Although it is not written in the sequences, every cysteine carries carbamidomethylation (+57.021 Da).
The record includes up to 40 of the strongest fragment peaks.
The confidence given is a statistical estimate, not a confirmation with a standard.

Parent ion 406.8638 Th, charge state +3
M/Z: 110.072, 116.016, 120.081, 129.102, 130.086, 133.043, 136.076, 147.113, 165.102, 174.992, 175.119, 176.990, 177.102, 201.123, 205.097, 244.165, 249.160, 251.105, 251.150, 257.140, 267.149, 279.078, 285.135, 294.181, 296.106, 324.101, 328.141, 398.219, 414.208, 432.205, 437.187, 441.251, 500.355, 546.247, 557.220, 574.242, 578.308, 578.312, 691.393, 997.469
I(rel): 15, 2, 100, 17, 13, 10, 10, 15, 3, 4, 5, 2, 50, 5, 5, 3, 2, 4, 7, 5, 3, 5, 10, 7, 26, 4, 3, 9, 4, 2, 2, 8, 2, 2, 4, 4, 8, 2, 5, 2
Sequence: GFCYLHFFK - 0.99
Cleavages seen: 6 of 8 | Precursor neutral mass: 1217.570 Da | Order taken from the database: G1-F2, C3-Y4
Labelled peaks:
- y1+, 147.113
- y2+, 294.181
- y3+, 441.251
- y4+, 578.308
- y5+, 691.393
- b2+, 205.097
- y1-H2O+, 129.102
- y1-NH3+, 130.086
- y7-NH3+, 997.469
- a2+, 177.102
- int(LH), 251.150
- int(HF-CO), 257.140
- int(HF), 285.135
- int(CY-CO), 296.106
- int(CY), 324.101
- int(LHF), 398.219
- int(HFF), 432.205
- int(CYL), 437.187
- int(CYLH), 574.242
- immonium H, 110.072
- immonium F, 120.081
- immonium C(cam), 133.043
- immonium Y, 136.076

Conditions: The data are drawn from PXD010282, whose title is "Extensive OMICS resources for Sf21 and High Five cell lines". The study covers Spodoptera frugiperda and Trichoplusia ni. The sample: strain: Sf21; material: cells; extract: tryptic peptides, high pH reversed-phase prefractionated; method: MaxQuant Andromeda peak list, HCD FTMS. The sample was digested using trypsin. The peak lists were processed by MaxQuant, which moves fragments of known charge to their 1+ m/z.